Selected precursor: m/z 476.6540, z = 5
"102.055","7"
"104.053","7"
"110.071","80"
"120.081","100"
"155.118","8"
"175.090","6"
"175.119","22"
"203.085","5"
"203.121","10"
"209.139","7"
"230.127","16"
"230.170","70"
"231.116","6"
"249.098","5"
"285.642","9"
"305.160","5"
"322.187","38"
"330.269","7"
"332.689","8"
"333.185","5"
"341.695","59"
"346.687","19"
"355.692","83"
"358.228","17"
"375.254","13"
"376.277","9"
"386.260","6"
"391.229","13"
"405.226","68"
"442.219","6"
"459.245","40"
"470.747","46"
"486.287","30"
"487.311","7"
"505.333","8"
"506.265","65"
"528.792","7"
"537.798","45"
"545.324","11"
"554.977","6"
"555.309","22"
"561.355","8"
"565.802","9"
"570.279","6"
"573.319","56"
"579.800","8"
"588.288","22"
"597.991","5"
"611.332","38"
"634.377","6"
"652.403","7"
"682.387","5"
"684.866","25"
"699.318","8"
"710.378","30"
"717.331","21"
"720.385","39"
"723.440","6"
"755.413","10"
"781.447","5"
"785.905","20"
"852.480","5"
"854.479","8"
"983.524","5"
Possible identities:
1) [TMT6plex]-QQSHVMAFFK[TMT6plex]EEHFR (confidence 0.99)
Formula: C103[13C]8H165N27[15N]2O27S | Calculated mass: 2378.2360 Da | Precursor error: -1.0 ppm | Explained intensity: 86% | Bond coverage: 14 of 14 | Protein: NADH-ubiquinone oxidoreductase B14 subunit-like protein (CTHT_0023140, G0S4Q3) | Protein positions: 92-106
Annotated peaks: 102.055 -> immonium E, 104.053 -> immonium M, 110.071 -> immonium H, 120.081 -> immonium F, 175.090 -> int(MA-28), 175.119 -> y(1), 203.085 -> int(MA), 203.121 -> int(VM-28), 230.127 -> y(3)^2+, 230.170 -> intact tag, 231.116 -> int(VM), 285.642 -> y(4)-18^2+, 305.160 -> y(2)-17, 322.187 -> y(2), 346.687 -> b(4)-18^2+, 355.692 -> b(4)^2+, 358.228 -> b(1), 405.226 -> b(5)^2+, 442.219 -> y(3)-17, 459.245 -> y(3), 470.747 -> b(6)^2+, 486.287 -> b(2), 505.333 -> int(FK[TMT6plex]), 506.265 -> b(7)^2+, 528.792 -> y(6)-18^2+, 537.798 -> y(6)^2+, 545.324 -> a(3), 554.977 -> b(10)^3+, 555.309 -> b(3)-18, 570.279 -> y(4)-18, 573.319 -> b(3), 579.800 -> b(8)^2+, 588.288 -> y(4), 597.991 -> b(11)^3+, 611.332 -> y(7)^2+, 634.377 -> int(FK[TMT6plex]E), 652.403 -> int(FFK[TMT6plex]), 682.387 -> a(4), 684.866 -> y(8)^2+, 699.318 -> y(5)-18, 710.378 -> b(4), 717.331 -> y(5), 720.385 -> y(9)^2+, 723.440 -> int(AFFK[TMT6plex]), 781.447 -> int(FFK[TMT6plex]E), 785.905 -> y(10)^2+

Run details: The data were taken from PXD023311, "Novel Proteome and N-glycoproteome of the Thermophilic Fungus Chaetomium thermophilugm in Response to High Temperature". Sample species: Thermochaetoides thermophila. Recorded for this sample: strain: CGMCC 3.17990; material: mycelium; medium: CCM medium; time: 3 days growth; temperature: 30, 50 and 55 °C mixed in one TMT set; fraction: 15. The protein sample was treated with trypsin for digestion. Mass spectrometer Q Exactive Plus, fragmentation HCD.